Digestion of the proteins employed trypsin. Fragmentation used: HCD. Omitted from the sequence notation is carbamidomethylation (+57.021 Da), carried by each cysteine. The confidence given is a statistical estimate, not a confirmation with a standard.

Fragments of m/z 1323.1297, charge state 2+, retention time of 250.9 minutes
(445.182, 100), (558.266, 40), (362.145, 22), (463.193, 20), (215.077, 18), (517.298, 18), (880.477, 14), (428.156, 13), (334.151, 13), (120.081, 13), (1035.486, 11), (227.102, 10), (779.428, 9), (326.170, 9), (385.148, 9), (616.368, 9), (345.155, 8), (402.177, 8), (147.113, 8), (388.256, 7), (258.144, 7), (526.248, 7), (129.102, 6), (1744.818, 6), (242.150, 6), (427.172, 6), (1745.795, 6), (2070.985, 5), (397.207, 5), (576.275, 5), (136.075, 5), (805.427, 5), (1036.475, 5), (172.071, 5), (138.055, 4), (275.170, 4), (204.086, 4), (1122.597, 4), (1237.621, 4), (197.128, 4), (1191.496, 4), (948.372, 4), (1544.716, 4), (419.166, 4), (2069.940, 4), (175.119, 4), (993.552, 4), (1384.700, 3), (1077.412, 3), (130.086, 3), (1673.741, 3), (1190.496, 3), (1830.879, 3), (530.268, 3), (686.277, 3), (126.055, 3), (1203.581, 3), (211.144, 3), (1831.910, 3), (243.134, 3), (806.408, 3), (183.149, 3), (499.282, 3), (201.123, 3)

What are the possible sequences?
1) [Carbamyl]-GNFTLPEVAECFDEITYVELQK (confidence 0.99)

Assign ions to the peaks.
imm F 120.081, y1-H2O 129.102, y1-NH3 130.086, imm Y 136.075, y1 147.113, internal LP-CO 183.149, internal LP 211.144, b2 215.077, internal PE 227.102, internal LQ 242.150, internal EI 243.134, y2-NH3 258.144, y2 275.170, internal PEV 326.170, a3 334.151, b3 362.145, y3 388.256, internal PEVA 397.207, b4-H2O 445.182, b4 463.193, y4-H2O 499.282, y4 517.298, internal PEVAE 526.248, b5-H2O 558.266, b5 576.275, y5 616.368, internal PEVAEC 686.277, y6 779.428, y7 880.477, y8 993.552, y17 2+ 1035.486, y9 1122.597, y10 1237.621, y11 1384.700, y12 1544.716, y14 1744.818, y17 2069.940

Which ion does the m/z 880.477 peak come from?
The identity of the m/z 880.477 peak is y7: the last 7 residues (TYVELQK), charge 1+.

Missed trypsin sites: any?
No site was missed.